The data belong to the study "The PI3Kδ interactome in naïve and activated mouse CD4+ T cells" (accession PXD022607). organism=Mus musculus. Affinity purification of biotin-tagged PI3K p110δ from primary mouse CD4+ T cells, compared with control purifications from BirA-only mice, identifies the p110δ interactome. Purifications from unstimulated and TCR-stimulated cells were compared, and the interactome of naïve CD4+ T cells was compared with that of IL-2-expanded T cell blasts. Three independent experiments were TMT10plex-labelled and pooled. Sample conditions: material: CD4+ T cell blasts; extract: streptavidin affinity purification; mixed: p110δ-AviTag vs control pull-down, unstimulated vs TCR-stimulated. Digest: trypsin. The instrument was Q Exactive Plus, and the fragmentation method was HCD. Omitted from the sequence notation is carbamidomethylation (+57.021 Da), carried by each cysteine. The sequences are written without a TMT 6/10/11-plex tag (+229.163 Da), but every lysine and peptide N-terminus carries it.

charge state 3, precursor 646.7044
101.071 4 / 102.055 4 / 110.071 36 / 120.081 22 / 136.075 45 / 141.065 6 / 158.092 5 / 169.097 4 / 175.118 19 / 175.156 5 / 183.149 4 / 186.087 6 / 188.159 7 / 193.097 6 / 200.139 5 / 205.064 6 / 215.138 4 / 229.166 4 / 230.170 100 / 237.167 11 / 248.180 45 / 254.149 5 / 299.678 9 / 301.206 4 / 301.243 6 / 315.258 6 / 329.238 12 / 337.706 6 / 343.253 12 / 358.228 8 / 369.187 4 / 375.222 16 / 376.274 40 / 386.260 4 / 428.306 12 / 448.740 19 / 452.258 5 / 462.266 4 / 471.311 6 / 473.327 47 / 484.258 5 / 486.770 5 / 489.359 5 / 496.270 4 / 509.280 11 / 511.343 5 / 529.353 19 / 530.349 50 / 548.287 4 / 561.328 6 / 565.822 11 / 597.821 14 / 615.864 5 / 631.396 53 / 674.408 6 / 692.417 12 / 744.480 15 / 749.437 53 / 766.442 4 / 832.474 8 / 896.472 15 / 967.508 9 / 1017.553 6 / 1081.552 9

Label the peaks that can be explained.
136.08 immonium Y
158.09 int(AN-CO)
186.09 int(AN)
205.06 int(GM[Oxidation])
215.14 int(LT)
230.17 whole tag
237.17 y2^2
301.24 a1
329.24 b1
376.27 y1
428.31 b2
473.33 y2
511.34 b3-H2O
529.35 b3
530.35 y3
631.40 y4
674.41 b4-H2O
692.42 b4
744.48 y5
749.44 b5
832.47 b6-CH4SO
896.47 b6
967.51 b7
1017.55 b8-CH4SO
1081.55 b8

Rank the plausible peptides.
1) VVTYGM[Oxidation]ANLLTGPK (0.99)